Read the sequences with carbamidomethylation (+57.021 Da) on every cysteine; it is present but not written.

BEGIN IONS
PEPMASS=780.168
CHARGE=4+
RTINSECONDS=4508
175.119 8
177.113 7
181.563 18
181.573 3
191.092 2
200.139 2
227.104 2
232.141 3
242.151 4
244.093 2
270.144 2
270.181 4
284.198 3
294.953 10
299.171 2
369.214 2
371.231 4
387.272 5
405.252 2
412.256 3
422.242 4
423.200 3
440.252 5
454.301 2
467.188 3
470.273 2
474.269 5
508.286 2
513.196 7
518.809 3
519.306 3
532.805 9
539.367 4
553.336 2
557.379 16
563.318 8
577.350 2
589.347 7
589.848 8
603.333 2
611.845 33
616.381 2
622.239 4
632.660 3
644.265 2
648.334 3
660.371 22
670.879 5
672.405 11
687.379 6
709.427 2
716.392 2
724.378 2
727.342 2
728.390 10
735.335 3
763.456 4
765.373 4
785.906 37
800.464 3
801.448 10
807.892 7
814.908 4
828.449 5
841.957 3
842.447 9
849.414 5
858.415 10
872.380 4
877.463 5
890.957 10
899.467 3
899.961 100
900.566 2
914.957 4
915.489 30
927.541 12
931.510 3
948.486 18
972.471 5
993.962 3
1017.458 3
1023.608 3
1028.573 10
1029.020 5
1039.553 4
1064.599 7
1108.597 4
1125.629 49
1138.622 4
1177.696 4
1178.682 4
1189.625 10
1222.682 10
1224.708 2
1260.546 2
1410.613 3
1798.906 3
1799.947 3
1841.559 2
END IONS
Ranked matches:
  GLVIRPYQHLYDDIDPPPLNEDGLIVR (prob. 99%)
Elemental formula: C142H221N37O42
Calculated mass: 3116.6295 Da
Explained intensity: 66%
Bonds covered: 19 of 26
Species: Saccharomyces cerevisiae
Measured neutral mass: 3116.643 Da
Order not fixed by the main ion series: G1-V3, I4-R5, P6-Q8, G23-L24, I25-V26
Labelled peaks: b15^2 at 899.961; y10 at 1125.629; b13^2 at 785.906; y11^2 at 611.845; y8 at 915.489; y12^2 at 660.371; b16^2 at 948.486; y5 at 557.379; b8 at 927.541; y6 at 672.405; y7 at 801.448; b15-H2O^2 at 890.957; y11 at 1222.682; y9 at 1028.573; b12^2 at 728.390; b14^2 at 842.447; b9^2 at 532.805; y1 at 175.119; b10^2 13C at 589.848; y10^2 at 563.318; b10^2 at 589.347; b9 at 1064.599; y3 at 387.272; b11^2 at 670.879; b3 at 270.181; PPLN internal at 422.242; b5 at 539.367; b10 at 1177.696; y10-NH3 at 1108.597; GLI internal at 284.198; b15 at 1798.906; PPPLNE internal at 648.334; b16^3 at 632.660; NE internal at 244.093; PPPL internal at 405.252; y11-NH3^2 at 603.333

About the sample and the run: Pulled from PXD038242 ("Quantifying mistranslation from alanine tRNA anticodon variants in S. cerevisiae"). The sample was sourced from Saccharomyces cerevisiae. Conditions of this sample: material: cells; medium: medium lacking leucine and uracil. Protein cleavage by trypsin. Acquired on Orbitrap Eclipse with HCD.